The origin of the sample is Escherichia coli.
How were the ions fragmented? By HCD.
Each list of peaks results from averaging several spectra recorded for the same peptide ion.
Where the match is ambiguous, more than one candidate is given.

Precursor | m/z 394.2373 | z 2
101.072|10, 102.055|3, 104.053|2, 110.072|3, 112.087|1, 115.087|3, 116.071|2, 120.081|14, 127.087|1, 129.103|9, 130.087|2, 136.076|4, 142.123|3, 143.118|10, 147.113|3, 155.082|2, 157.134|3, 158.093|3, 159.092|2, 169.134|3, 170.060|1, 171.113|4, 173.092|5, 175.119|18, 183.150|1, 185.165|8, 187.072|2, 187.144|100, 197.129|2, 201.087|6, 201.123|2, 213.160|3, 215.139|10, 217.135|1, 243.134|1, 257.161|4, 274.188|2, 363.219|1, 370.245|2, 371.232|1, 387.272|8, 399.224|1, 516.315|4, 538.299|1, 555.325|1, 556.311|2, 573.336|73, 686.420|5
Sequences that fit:
1) TLGELVR (99%)
Modifications: none; Molecular formula: C34H62N10O11; From protein: Phosphomannomutase (manB, P24175); Residues: 361-367; Order taken from the database: none
Matched peaks:
* 175.119 = y1
* 274.188 = y2
* 387.272 = y3
* 516.315 = y4
* 573.336 = y5
* 686.420 = y6
* 215.139 = b2
* 158.093 = y1-NH3
* 257.161 = y2-NH3
* 370.245 = y3-NH3
* 555.325 = y5-H2O
* 556.311 = y5-NH3
* 197.129 = b2-H2O
* 187.144 = a2
* 143.118 = int. LG-CO
* 171.113 = int. LG
* 185.165 = int. LV-CO
* 187.072 = int. GE
* 213.160 = int. LV
* 243.134 = int. EL
* 399.224 = int. GELV
* 102.055 = immonium E
* 112.087 = immonium R-NH3